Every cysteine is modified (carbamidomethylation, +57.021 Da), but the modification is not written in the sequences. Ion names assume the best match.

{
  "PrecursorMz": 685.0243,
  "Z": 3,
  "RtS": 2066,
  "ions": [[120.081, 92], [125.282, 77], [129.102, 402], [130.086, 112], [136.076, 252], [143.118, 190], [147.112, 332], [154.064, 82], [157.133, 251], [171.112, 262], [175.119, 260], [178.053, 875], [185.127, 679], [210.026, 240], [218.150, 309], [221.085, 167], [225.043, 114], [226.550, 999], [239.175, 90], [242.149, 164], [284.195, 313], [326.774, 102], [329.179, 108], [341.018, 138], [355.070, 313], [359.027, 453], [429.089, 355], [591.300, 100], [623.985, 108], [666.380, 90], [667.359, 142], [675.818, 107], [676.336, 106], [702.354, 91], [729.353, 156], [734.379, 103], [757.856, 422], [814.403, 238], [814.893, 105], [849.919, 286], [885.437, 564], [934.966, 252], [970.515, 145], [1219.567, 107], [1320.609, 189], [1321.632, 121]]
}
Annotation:
129.10	y1-H2O
130.09	y1-NH3
147.11	y1
157.13	a2
185.13	b2
218.15	y2
242.15	AVA internal
284.20	b3
329.18	y3-H2O
729.35	y12 2+
757.86	y13 2+
814.40	y14 2+
849.92	y15 2+
885.44	y16 2+
934.97	y17 2+
1219.57	y10
1320.61	y11
Candidate sequences:
1. LAVAALGHTETEDREIEAK, probability 99%
Modifications: none
Chemical formula: C87H145N25O32
Error: +1.1 ppm
Explained intensity: 44%
Bond coverage: 10 of 18
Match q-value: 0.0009
Neutral mass: 2052.051 Da
Order not shown by the fragments: L1-A2, E10-E17

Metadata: Experimental condition: material: tomb wall material. Proteins were proteolysed with trypsin. How were the spectra acquired? On Orbitrap Exploris 480, using HCD.